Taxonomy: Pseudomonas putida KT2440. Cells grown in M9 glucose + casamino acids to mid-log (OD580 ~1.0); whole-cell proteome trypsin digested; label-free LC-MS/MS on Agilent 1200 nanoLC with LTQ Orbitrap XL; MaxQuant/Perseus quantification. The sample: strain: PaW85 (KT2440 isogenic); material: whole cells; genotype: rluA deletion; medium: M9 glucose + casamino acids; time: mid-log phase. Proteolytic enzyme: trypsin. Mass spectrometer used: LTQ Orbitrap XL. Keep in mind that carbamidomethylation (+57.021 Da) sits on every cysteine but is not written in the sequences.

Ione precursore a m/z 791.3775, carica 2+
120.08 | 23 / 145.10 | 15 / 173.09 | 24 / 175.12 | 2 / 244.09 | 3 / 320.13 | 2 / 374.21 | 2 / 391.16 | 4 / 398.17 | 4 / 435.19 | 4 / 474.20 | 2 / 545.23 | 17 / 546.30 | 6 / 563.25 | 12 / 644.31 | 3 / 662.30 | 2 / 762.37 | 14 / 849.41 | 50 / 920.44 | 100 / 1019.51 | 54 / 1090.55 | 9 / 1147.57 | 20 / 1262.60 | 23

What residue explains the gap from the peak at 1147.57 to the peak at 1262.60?
The gap comes to 115.03. The residue that fits is aspartate (D), residue mass 115.03.

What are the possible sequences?
TAFDGAVASSEATAQR (very high)

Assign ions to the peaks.
ion	m/z
F immonium	120.08
a2	145.10
b2	173.09
y1	175.12
internal DGA	244.09
internal FDG	320.13
y3	374.21
internal AFDG	391.16
b4	435.19
b5-H2O	474.20
b6-H2O	545.23
y5	546.30
b6	563.25
b7-H2O	644.31
y7	762.37
y8	849.41
y9	920.44
y10	1019.51
y11	1090.55
y12	1147.57
y13	1262.60

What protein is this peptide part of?
Ribose-5-phosphate isomerase A (rpiA, Q88CN0), residues 48 to 63.